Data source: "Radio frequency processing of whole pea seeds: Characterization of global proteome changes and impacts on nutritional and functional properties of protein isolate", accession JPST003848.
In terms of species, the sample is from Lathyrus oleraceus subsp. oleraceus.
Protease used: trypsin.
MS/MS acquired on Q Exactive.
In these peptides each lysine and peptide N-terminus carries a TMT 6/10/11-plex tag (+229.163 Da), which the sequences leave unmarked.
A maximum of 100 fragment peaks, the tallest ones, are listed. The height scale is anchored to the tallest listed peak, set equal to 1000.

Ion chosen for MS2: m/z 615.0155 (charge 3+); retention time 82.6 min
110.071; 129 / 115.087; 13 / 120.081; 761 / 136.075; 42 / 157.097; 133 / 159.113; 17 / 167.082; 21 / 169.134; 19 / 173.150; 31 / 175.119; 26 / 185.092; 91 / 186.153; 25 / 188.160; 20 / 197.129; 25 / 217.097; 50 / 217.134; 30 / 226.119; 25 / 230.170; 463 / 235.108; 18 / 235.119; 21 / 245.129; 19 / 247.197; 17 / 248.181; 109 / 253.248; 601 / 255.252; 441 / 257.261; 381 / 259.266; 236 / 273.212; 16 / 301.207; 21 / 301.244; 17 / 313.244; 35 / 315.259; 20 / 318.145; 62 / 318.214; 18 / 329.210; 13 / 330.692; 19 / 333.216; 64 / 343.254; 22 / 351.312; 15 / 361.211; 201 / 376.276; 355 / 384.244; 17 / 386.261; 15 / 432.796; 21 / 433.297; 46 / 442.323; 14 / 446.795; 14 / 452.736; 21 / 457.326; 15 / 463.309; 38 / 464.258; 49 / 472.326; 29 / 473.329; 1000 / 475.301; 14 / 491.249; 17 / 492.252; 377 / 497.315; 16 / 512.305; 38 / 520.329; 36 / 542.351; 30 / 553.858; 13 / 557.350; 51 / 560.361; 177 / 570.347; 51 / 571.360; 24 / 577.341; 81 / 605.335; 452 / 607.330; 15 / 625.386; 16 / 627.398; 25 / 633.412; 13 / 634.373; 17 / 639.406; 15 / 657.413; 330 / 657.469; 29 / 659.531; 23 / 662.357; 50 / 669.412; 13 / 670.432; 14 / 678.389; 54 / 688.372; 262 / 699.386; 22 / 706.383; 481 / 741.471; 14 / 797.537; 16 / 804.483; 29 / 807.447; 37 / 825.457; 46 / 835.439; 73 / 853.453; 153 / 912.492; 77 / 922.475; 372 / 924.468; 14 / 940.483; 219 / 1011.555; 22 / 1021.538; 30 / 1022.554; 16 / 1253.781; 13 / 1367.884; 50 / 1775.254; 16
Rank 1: MMLTFSVFPSPK
Posterior probability: 99%
Mods: only the fixed ones
Chemical formula: C81[13C]8H141N15[15N]2O20S2
Matched intensity: 66%
Order not shown by the fragments: none
Fragment matches:
- y2, 473.33
- imm. F, 120.08
- b4, 706.38
- tag ion, 230.17
- b3, 605.34
- b2, 492.25
- b6-H2O, 922.48
- y1, 376.28
- y4, 657.41
- b4-H2O, 688.37
- b6, 940.48
- b1, 361.21
- y3, 560.36
- b5, 853.45
- int(PS-CO), 157.10
- int(PS), 185.09
- a3, 577.34
- a6, 912.49
- b5-H2O, 835.44
- a1, 333.22
- a4, 678.39
- int(FS-H2O), 217.10
- a2, 464.26
- a5, 825.46
- b7-H2O, 1021.54
- int(FP-CO), 217.13
- y3-H2O, 542.35
- y5, 804.48
- int(PS-H2O), 167.08
- int(FP), 245.13
- int(FS), 235.11
- y4-H2O, 639.41
- y4 2+, 329.21